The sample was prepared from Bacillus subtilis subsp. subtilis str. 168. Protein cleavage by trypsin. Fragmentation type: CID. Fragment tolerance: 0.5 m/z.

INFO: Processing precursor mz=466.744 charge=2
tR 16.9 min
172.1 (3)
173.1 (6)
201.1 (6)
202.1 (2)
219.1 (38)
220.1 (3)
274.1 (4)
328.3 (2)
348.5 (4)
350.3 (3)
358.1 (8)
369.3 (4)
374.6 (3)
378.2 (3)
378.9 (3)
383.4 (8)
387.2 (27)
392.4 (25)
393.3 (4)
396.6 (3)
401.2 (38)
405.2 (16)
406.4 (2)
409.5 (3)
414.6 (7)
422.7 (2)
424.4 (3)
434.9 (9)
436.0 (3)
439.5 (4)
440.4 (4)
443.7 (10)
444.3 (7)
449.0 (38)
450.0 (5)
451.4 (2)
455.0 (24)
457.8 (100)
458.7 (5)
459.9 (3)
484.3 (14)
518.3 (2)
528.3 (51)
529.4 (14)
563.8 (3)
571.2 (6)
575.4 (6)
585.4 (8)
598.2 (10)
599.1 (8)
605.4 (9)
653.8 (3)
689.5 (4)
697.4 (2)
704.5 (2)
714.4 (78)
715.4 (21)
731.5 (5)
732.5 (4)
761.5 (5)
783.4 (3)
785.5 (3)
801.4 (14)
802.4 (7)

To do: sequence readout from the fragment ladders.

Since the precursor at m/z 466.744 has charge 2+, its neutral mass is 931.473 Da.

y ladder as read from the C-terminus, with water plus a proton (19.018) as the base:
y2 219.1: +200.1 = a mass that would fit A + E, or L/I + S, or T + V
y 405.2: +186.1 = a mass that would fit W, or A + D, or E + G, or S + V
y 518.3: +113.1 = L/I
y 575.4: +57.1 = G
y 731.5: +156.1 = R
From: last y ion; to: whole peptide (MH+); difference: 201.0 = a mass that would fit N + S

b ions: N-terminus first, starting mass one proton (1.007):
b 358.1: +357.1 = a gap of unknown composition
b 528.3: +170.2 = a mass that would fit A + V, or G + L/I
b 585.4: +57.1 = G
b 714.4: +129.0 = E
b 801.4: +87.0 = S
Mass difference, last b ion to MH+ minus H2O: 113.1 = L/I

That gives (201.0 Da)RGLGESL; these steps do not settle the rest. Leu and Ile weigh the same, so both are written L.

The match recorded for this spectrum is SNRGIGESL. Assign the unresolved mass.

- SN: calculated 201.075, observed 201.0
The peptide's calculated mass is 931.472 Da.

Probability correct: 0.99
Fragment matches: 219.1 = y_2 | 405.2 = y_4 | 518.3 = y_5 | 575.4 = y_6 | 731.5 = y_7 | 358.1 = b_3 | 528.3 = b_5 | 585.4 = b_6 | 714.4 = b_7 | 801.4 = b_8 | 401.2 = b_8²⁺ | 697.4 = b_7-NH3 | 783.4 = b_8-H2O | 387.2 = y_4-H2O or a_4 | 457.8 = parent-H2O²⁺ | 406.4 = y_4 13C | 529.4 = b_5 13C | 715.4 = b_7 13C | 802.4 = b_8 13C